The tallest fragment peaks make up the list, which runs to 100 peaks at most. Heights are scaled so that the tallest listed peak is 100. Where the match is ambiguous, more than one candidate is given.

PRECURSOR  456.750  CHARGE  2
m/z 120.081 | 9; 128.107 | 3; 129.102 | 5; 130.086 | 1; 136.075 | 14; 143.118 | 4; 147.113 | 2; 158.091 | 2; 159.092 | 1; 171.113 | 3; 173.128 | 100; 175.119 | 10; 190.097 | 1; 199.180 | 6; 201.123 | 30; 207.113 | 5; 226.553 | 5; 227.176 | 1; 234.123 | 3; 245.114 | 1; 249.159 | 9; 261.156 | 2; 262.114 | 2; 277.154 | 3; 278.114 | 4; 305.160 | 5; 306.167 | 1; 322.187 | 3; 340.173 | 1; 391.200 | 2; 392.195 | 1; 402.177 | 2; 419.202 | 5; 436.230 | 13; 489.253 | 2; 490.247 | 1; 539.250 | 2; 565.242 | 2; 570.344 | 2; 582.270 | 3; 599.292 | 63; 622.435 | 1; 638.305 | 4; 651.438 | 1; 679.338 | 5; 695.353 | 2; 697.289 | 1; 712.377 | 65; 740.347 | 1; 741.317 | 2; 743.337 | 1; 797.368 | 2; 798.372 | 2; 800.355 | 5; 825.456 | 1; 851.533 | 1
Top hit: SLIYNFR
Reliability: 99%
Other contenders: nothing close
Matched intensity: 82%
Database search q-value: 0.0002
Protein: ECF transporter S component (Ferpe_1684, H9UDZ9)
Order not fixed by the main ion series: none
What each peak is: imm F (120.081) | imm Y (136.075) | y1-NH3 (158.091) | a2 (173.128) | y1 (175.119) | LI-CO internal (199.180) | b2 (201.123) | LI internal (227.176) | IY-CO internal (249.159) | IY internal (277.154) | YN internal (278.114) | y2-NH3 (305.160) | y2 (322.187) | IYN internal (391.200) | y3-NH3 (419.202) | y3 (436.230) | y4-NH3 (582.270) | y4 (599.292) | y5-NH3 (695.353) | y5 (712.377) | y6 (825.456)

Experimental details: The sample is from Fervidobacterium pennivorans DSM 9078. Recorded for this sample: strain: DSM 9078; genome: CP003260. Peptides were generated by digestion with trypsin. The experiment used Orbitrap Exploris 480 as its mass spectrometer.